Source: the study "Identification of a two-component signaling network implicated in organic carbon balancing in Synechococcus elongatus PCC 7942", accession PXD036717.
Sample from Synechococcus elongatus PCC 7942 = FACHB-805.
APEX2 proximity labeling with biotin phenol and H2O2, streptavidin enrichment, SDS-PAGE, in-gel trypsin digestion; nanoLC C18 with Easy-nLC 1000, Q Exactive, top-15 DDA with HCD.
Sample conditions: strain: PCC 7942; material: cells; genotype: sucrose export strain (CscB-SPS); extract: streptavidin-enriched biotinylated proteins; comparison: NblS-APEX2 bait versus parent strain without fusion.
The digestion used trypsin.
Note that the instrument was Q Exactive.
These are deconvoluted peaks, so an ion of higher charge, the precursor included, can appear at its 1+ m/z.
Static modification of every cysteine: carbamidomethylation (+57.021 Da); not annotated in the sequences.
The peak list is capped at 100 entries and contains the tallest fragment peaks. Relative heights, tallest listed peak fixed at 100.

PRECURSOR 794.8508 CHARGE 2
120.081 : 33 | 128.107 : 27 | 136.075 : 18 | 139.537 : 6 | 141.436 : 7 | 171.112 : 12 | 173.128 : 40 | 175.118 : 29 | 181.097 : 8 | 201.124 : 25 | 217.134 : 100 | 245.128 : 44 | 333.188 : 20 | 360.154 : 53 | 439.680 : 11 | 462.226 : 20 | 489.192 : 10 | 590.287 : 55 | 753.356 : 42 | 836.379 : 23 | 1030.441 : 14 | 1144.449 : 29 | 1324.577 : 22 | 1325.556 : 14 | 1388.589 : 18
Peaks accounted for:
175.118: y1 +R
333.188: y3 +AS
462.226: y4 +E
590.287: y6 +GA
753.356: y7 +Y
1144.449: y10 +DEM(+15.99)
1388.589: y12 +PF
201.124: b2 +VT
245.128: y2-NH3
1324.577: y12-CH4SO
173.128: a2
360.154: internal PFD
120.081: imm F
136.075: imm Y
Likeliest peptide: VTPFDEM(+15.99)YGAEASR
Conf.: confident
Theoretical neutral mass: 1587.6875 Da | Order not fixed by the main ion series: V1-T2, P3-F4, D5-M7, G9-A10, A12-S13